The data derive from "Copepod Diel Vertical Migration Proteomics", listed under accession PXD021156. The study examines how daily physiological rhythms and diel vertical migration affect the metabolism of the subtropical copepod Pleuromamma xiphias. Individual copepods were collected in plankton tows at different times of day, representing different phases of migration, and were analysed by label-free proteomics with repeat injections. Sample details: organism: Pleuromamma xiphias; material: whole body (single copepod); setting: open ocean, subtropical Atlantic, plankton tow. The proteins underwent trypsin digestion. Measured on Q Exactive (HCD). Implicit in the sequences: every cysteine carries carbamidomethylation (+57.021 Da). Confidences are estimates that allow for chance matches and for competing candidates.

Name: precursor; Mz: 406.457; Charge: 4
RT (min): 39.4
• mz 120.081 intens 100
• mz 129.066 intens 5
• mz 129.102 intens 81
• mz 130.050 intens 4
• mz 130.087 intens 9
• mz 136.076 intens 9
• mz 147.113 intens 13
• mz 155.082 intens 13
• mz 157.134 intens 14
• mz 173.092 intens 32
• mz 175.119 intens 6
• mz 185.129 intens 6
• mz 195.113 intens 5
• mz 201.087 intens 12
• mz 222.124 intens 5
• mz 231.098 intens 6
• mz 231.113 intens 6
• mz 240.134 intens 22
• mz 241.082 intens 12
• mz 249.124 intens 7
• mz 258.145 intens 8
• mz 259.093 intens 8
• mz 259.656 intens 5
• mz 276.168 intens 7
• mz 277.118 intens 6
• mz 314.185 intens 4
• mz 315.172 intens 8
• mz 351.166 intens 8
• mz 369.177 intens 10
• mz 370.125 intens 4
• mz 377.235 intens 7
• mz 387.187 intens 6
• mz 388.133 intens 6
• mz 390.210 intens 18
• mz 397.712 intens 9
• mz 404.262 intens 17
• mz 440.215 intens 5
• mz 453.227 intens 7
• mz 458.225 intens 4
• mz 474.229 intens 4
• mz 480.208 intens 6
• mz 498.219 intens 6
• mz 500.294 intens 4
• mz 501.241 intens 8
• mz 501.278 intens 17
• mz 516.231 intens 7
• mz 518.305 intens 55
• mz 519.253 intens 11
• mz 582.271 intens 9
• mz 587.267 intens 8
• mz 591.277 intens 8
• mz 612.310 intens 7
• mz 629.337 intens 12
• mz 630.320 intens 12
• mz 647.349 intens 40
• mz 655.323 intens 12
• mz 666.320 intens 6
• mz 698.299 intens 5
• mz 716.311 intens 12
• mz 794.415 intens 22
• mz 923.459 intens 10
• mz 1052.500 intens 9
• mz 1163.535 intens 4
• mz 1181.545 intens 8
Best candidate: none found
Neutral mass: 1621.799 Da